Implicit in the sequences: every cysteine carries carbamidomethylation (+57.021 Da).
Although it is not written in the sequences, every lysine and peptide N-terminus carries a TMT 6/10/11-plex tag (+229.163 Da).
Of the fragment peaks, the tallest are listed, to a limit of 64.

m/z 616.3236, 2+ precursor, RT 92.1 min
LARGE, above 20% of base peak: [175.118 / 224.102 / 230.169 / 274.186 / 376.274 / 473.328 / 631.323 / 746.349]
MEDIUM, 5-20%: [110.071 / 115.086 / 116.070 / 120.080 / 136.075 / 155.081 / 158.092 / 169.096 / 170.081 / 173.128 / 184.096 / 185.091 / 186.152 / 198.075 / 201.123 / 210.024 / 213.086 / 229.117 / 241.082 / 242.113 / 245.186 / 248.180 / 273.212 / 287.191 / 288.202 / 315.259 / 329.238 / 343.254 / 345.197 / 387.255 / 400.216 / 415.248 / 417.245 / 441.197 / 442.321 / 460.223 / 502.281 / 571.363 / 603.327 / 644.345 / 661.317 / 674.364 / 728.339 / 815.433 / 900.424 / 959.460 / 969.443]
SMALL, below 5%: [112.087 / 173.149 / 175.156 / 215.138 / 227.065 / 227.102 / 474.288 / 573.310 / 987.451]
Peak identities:
245.19 → y2
287.19 → b1
415.25 → b2
502.28 → b3
631.32 → b4
746.35 → b5
900.42 → b7
987.45 → b8
728.34 → b5-H2O
969.44 → b8-H2O
387.26 → a2
474.29 → a3
603.33 → a4
959.46 → a8
224.10 → int. PGS-H2O
242.11 → int. PGS
230.17 → intact tag
Best match: GQSEDPGSLL (0.99)
Modified residues: only the fixed ones; Molecular formula: C49[13C]4H87N12[15N]O20; Precursor error: +2.6 ppm; Intensity explained: 41%; Backbone bonds with an ion: 7 of 9; Precursor neutral mass: 1230.633 Da; Peptide ends: one end was not made by the enzyme; Stretches of unproven order: P6-G7

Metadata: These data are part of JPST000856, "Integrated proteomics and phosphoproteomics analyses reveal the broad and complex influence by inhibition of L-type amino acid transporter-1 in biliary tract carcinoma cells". The origin of the sample is Homo sapiens. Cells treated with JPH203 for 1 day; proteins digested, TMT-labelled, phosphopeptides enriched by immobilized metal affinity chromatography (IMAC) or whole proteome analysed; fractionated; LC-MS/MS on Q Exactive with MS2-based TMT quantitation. Recorded for this sample: strain: KKU-055; material: biliary tract cancer cells; extract: whole proteome. Digestion protease: trypsin. MS/MS acquired on Q Exactive.